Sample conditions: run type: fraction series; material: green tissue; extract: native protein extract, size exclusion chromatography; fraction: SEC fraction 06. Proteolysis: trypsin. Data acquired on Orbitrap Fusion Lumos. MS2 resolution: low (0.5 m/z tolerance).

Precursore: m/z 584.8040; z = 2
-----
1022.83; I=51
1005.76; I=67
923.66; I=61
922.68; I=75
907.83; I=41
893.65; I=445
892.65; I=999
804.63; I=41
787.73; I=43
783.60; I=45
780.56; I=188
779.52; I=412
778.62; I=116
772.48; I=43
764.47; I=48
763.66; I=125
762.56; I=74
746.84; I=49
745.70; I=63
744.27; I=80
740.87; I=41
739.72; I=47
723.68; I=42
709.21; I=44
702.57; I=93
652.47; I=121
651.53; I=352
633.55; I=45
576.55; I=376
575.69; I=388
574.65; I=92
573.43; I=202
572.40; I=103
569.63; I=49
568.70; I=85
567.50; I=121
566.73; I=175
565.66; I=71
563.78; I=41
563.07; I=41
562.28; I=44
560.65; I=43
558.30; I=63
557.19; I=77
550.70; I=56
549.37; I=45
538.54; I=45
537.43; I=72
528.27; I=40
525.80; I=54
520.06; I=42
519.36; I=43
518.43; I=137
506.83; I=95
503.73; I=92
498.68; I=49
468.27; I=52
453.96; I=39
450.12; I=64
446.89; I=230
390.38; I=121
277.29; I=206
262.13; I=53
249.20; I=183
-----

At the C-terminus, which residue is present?
Residue: lysine (K).

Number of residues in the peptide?
Length: 9 residues.

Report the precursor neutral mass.
Taking the proton mass 1.00728 off the m/z and then multiplying by 2 gives 1167.593 Da.

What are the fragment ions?
y2+ +DK = 262.13, y4+ +FQ = 537.43, y5+ +N = 651.53, y6+ +Q = 779.52, y7+ +L = 892.65, y7++ = 446.89, y8+ +L = 1005.76, y8++ = 503.73, b2+ +YL = 277.29, b4+ +LQ = 518.43, a2+ = 249.20, b3+ or y3+ = 390.38, parent-H2O++ = 575.69, y5+ iso1 = 652.47, y6+ iso1 = 780.56, y7+ iso1 = 893.65

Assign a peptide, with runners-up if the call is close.
1. YLLQNFQDK - confident

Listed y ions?
y2, y4, y5, y6, y7 and y8.

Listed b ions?
b2 and b4.

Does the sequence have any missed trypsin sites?
None.